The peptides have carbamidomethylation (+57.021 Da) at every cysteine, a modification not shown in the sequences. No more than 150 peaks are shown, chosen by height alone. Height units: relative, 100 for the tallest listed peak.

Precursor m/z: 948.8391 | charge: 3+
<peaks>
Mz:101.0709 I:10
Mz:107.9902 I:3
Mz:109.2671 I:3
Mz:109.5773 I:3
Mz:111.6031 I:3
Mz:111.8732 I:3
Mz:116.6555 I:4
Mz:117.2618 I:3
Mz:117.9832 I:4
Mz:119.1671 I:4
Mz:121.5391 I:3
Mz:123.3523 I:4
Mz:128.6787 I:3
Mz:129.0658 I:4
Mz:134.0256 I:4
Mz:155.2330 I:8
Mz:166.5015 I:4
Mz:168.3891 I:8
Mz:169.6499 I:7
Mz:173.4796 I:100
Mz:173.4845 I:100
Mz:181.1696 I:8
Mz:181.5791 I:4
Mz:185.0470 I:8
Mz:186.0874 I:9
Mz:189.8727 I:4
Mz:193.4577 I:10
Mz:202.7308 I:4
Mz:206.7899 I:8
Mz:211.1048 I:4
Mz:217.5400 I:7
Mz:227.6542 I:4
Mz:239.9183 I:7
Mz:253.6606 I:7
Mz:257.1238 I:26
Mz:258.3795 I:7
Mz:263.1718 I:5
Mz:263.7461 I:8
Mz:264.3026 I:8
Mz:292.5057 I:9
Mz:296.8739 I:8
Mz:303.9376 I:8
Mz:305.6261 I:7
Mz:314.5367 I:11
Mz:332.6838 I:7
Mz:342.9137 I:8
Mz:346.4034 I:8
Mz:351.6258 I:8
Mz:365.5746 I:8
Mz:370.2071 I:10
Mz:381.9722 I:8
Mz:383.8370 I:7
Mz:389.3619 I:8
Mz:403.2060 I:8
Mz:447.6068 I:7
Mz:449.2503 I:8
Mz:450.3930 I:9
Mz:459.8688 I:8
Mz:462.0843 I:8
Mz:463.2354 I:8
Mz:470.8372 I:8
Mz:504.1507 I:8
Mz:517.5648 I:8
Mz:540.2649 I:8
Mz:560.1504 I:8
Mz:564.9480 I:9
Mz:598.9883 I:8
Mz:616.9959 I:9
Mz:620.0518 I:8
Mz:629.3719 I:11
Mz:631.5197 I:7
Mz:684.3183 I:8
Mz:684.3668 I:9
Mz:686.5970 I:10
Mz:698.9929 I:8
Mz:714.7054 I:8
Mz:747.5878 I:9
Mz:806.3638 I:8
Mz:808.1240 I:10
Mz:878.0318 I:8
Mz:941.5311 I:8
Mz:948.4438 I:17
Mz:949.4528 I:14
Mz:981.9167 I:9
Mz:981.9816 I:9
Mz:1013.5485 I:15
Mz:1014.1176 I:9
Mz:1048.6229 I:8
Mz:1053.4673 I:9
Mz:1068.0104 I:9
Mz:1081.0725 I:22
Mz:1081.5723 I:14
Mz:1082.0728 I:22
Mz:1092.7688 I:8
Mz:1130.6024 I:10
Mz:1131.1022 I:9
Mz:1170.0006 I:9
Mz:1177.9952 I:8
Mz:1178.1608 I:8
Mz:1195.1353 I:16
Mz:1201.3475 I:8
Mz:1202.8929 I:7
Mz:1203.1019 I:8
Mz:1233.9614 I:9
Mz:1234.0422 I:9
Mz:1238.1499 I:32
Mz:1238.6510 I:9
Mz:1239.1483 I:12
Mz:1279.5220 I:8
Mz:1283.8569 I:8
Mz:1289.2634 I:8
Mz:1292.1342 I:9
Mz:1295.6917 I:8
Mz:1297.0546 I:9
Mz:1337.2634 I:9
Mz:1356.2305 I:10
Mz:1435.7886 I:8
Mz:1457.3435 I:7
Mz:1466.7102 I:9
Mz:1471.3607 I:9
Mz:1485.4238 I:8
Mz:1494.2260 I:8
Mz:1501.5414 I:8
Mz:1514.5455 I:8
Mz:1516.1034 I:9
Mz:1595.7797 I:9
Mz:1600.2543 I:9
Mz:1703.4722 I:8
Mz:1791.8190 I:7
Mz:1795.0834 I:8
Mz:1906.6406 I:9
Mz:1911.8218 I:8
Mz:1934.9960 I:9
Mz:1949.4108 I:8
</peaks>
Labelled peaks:
- y5, 629.3719
- y10, 1013.5485
- y21(2+), 1081.0725
- y22(2+) +V, 1130.6024
- y25(2+) +SGA, 1238.1499
- b2 +AG, 129.0658
- b3 +Q, 257.1238
- b4 +I, 370.2071
- b8, 684.3668
- a2, 101.0709
- y21(2+)+i, 1081.5723
- y21(2+)+2i, 1082.0728
- y22(2+)+i, 1131.1022
- y25(2+)+i, 1238.6510
- y25(2+)+2i, 1239.1483
Best hit: AGQISGAVPTLHIIADADTGGGNVLNVQR (prob. 60%); or something unlisted (prob. 40%)
Observed mass: 2843.495 Da

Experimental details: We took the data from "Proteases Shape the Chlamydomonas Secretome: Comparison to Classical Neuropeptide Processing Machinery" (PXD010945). Taxon: Chlamydomonas reinhardtii. Recorded for this sample: material: soluble secretome of mating gametes; extract: SDS-PAGE gel slice, tryptic digest. The digesting enzyme was trypsin. Spectra from Orbitrap Fusion, fragmentation method HCD.